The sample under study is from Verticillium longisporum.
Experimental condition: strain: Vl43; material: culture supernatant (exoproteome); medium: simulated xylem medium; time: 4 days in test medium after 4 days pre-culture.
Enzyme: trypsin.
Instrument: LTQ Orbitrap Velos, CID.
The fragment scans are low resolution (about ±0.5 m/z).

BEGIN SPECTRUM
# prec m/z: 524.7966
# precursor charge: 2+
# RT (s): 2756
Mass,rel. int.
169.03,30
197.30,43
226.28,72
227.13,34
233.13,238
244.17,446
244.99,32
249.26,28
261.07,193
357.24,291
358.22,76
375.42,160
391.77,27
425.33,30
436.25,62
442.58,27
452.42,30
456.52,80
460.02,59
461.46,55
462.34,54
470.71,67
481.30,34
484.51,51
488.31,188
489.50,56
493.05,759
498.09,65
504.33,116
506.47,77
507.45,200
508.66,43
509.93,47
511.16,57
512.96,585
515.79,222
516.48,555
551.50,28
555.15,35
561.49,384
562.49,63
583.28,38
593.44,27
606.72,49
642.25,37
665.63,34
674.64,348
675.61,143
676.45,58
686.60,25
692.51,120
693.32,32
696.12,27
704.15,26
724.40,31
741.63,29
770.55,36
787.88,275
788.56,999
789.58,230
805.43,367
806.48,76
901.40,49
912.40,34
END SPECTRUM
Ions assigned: 244.17 (y2 +PK); 504.33 (y4 +FL); 561.49 (y5 +G); 674.64 (y6 +L); 788.56 (y7 +N); 261.07 (b2 +M[Oxidation]L); 375.42 (b3 +N); 488.31 (b4 +L); 692.51 (b6 +GF); 805.43 (b7 +L); 226.28 (y2-18); 233.13 (a2); 357.24 (y3 or b3-18); 515.79 (precursor-18^2); 489.50 (b4 M+1); 562.49 (y5 M+1); 675.61 (y6 M+1); 693.32 (b6 M+1); 789.58 (y7 M+1); 806.48 (b7 M+1)
Top candidate: M[Oxidation]LNLGFLPK
Reliability: secure
Monoisotopic mass: 1047.5787 Da
Precursor error: -0.0 ppm
Intensity explained: 54%
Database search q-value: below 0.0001
Neutral mass: 1047.579 Da